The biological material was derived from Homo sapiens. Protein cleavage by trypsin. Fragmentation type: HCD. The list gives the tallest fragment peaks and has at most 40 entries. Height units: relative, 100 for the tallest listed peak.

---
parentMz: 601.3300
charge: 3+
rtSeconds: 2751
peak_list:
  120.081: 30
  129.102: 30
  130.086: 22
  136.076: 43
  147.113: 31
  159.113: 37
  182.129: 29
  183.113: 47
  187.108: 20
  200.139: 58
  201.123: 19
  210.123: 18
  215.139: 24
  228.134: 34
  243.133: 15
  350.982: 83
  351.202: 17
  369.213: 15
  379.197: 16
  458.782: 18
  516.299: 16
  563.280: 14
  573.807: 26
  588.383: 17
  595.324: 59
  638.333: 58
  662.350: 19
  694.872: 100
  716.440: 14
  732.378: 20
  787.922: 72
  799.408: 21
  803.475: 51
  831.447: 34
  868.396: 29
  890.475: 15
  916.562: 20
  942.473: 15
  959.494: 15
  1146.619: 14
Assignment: QVSVLEDDLSQTRAIK
Confidence in the match: probable
Molecular formula: C76H132N22O28
Theoretical neutral mass: 1800.9581 Da
Precursor error: +5.6 ppm
Bonds covered: 10 of 15
Protein match: Nuclear distribution protein nudE-like 1 (NDEL1, Q9GZM8)
Protein's organism: Homo sapiens
Precursor neutral mass: 1800.968 Da
Order taken from the database: Q1-V2, S3-V4, T12-I15
Explained peaks: 694.87 = y12 2+ | 787.92 = y14 2+ | 595.32 = precursor-H2O 3+ | 638.33 = y11 2+ | 200.14 = a2 | 803.48 = y7 | 183.11 = int. LS-H2O | 159.11 = int. VS-CO | 228.13 = b2 | 147.11 = y1 | 129.10 = y1-H2O | 868.40 = b8-H2O | 573.81 = y10 2+ | 215.14 = int. LE-CO | 130.09 = y1-NH3 | 187.11 = int. VS | 916.56 = y8 | 201.12 = int. LS | 458.78 = y8 2+ | 210.12 = b2-H2O | 588.38 = y5 | 516.30 = y9 2+ | 243.13 = int. LE | 1146.62 = y10 | 716.44 = y6